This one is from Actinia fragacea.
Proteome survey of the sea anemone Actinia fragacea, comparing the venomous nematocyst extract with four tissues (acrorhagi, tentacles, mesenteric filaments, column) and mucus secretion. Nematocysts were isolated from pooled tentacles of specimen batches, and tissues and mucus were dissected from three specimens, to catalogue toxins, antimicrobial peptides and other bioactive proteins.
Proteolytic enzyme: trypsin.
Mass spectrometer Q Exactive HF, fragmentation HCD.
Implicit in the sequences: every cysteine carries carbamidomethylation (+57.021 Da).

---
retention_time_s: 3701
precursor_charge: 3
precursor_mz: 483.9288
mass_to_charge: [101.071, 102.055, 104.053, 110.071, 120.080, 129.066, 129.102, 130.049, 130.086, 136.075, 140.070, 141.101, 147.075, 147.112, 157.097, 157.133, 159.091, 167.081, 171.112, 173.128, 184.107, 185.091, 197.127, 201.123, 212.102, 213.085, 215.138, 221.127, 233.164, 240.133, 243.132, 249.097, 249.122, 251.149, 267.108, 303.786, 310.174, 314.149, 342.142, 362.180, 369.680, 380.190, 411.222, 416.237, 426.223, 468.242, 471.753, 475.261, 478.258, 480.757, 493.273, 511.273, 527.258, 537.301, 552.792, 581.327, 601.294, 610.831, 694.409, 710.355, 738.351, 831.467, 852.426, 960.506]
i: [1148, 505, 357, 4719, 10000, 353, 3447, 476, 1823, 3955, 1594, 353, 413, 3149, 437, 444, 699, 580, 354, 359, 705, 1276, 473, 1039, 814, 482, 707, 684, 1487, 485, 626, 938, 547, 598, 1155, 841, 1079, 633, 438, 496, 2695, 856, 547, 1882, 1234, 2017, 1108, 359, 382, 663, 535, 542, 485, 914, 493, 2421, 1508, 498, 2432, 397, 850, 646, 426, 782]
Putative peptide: QTFLEHLLGTYK
Certainty: almost certain
Not ruled out: none
Modified residues: none
Molecular formula: C68H104N16O19
Calculated mass: 1448.7664 Da
Explained intensity: 81%
Cleavages seen: 10 of 11
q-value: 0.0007
Labelled peaks: a1 at 101.071 | immonium E at 102.055 | immonium H at 110.071 | immonium F at 120.080 | y1-18 at 129.102 | y1-17 at 130.086 | immonium Y at 136.075 | y2-17^2 at 147.075 | y1 at 147.112 | int LG at 171.112 | b2-18 at 212.102 | b2-17 at 213.085 | int LE-28 at 215.138 | int TF-28 at 221.127 | int LE at 243.132 | int EH-18 at 249.097 | int TF at 249.122 | int HL at 251.149 | int EH at 267.108 | y2 at 310.174 | int LEH-18 at 362.180 | b6-18^2 at 369.680 | int LEH at 380.190 | y3 at 411.222 | y7^2 at 416.237 | b7-18^2 at 426.223 | y4 at 468.242 | y8-18^2 at 471.753 | precursor-17^3 at 478.258 | y8^2 at 480.757 | int LEHL at 493.273 | b9-18^2 at 511.273 | int FLEH at 527.258 | y9^2 at 537.301 | y5 at 581.327 | b5-18 at 601.294 | y10^2 at 610.831 | y6 at 694.409 | b6-18 at 738.351 | y7 at 831.467 | b7-17 at 852.426 | y8 at 960.506